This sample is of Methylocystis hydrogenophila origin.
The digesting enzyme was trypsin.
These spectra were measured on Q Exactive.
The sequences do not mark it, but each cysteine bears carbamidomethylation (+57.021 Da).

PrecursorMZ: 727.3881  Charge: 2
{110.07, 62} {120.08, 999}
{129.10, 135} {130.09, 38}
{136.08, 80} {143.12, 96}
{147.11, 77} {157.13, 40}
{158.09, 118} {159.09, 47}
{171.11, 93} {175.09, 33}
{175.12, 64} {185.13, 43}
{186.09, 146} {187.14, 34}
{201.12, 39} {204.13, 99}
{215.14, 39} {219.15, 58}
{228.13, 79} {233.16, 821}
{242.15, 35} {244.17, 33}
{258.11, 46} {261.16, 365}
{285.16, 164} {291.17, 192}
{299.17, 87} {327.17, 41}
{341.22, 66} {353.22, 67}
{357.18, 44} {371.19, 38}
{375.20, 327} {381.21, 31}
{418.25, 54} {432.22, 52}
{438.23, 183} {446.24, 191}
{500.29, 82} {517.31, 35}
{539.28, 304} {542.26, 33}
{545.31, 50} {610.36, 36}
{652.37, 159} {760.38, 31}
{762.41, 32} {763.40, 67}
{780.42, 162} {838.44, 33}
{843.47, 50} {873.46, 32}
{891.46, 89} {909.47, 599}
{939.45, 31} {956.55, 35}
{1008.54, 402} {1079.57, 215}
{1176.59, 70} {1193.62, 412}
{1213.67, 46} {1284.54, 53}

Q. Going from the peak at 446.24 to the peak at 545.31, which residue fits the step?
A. It works out to 99.07, which fits valine (V) (residue mass 99.07).

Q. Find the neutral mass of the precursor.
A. (m/z − 1.00728) × 2 = 1452.762 Da.

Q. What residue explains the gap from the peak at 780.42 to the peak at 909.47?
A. Observed difference: 129.05. Matching residue: glutamate (E). Residue mass: 129.04.

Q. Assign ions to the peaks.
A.
y1 +K 147.11
y2 +G 204.13
y3 +S 291.17
y4 +F 438.23
y5 +T 539.28
y6 +I 652.37
y7 +Q 780.42
y8 +E 909.47
y9 +V 1008.54
y10 +A 1079.57
y11 +N 1193.62
b2 +FL 261.16
b3 +N 375.20
b4 +A 446.24
b5 +V 545.31
y1-H2O 129.10
y1-NH3 130.09
y7-NH3 763.40
y8-H2O 891.46
y11-NH3 1176.59
a2 233.16
a4 418.25
a5 517.31
int AV-CO 143.12
int NA-CO 158.09
int AV 171.11
int NA 186.09
int IT-CO 187.14
int IT 215.14
int LN 228.13
int QI 242.15
int EQ 258.11
int NAV 285.16
int LNA 299.17
int VEQ 357.18
int EQI 371.19
immonium F 120.08

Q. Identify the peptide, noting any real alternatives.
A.
- FLNAVEQITFSGK, 99%